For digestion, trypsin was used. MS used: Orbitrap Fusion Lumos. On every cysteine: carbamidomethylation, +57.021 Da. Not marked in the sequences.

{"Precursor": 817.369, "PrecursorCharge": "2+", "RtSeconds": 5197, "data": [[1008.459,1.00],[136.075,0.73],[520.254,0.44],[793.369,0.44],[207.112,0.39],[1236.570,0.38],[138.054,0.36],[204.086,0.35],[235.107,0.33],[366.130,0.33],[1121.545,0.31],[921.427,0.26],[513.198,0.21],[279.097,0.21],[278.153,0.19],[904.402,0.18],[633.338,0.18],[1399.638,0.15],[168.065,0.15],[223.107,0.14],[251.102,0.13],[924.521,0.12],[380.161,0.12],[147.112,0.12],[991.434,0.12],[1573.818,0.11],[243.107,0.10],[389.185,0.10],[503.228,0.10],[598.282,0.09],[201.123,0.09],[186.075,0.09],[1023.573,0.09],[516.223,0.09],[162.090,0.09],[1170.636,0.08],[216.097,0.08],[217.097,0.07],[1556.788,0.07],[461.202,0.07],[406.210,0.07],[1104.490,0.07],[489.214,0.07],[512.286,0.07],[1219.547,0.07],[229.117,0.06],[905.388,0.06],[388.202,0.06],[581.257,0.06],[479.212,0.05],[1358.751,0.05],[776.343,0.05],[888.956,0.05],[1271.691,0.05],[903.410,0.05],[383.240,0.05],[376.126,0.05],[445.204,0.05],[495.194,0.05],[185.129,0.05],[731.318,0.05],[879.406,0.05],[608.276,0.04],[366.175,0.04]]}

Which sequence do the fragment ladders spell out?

The uncharged mass of the precursor at m/z 817.369 (2+) is 1632.723 Da.

y series from the C-terminal end, starting value H2O + H+ (19.018):
y1 147.112: +128.094 = K
y2 278.153: +131.041 = M
y3 406.210: +128.057 = Q
y4 520.254: +114.044 = N
y5 633.338: +113.084 = L/I
y6 793.369: +160.031 = C(+57.02)
y7 921.427: +128.058 = Q
y8 1008.459: +87.032 = S
y9 1121.545: +113.086 = L/I
y10 1236.570: +115.025 = D
y11 1399.638: +163.068 = Y
Subtract the last y ion from the whole peptide (MH+): 234.09 = a gap, perhaps A + Y, or F + S, or H + P

The b ladder begins at 1.007 (a proton) and is read from the N-terminus:
b2 235.107: +234.100 = a gap, perhaps A + Y, or F + S, or H + P
b4 513.198: +278.091 = a gap, perhaps D + Y, or F + M, or M + M(+15.99)

These steps get as far as <234.100>YDLSQCLNQMK, leaving the gaps open. Read L as L or I.

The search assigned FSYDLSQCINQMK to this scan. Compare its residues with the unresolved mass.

- FS: calculated 234.100, observed 234.100
The peptide's calculated mass is 1632.728 Da.

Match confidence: 99%
Fragment annotation: y1 +K at 147.11 | y2 +M at 278.15 | y3 +Q at 406.21 | y4 +N at 520.25 | y5 +I at 633.34 | y6 +C at 793.37 | y7 +Q at 921.43 | y8 +S at 1008.46 | y9 +L at 1121.55 | y10 +D at 1236.57 | y11 +Y at 1399.64 | b2 +FS at 235.11 | b4 +YD at 513.20 | y3-H2O at 388.20 | y3-NH3 at 389.19 | y4-NH3 at 503.23 | y6-NH3 at 776.34 | y7-NH3 at 904.40 | y8-NH3 at 991.43 | y10-NH3 at 1219.55 | b2-H2O at 217.10 | b3-H2O at 380.16 | b5-H2O at 608.28 | a2 at 207.11 | int. LS at 201.12 | int. SQ at 216.10 | int. SY-CO at 223.11 | int. DL at 229.12 | int. NQ at 243.11 | int. SY at 251.10 | int. YD at 279.10 | int. SYD at 366.13 | int. SQC at 376.13 | int. SYDL at 479.21 | int. LSQC at 489.21 | int. QCIN at 516.22 | immonium Y at 136.08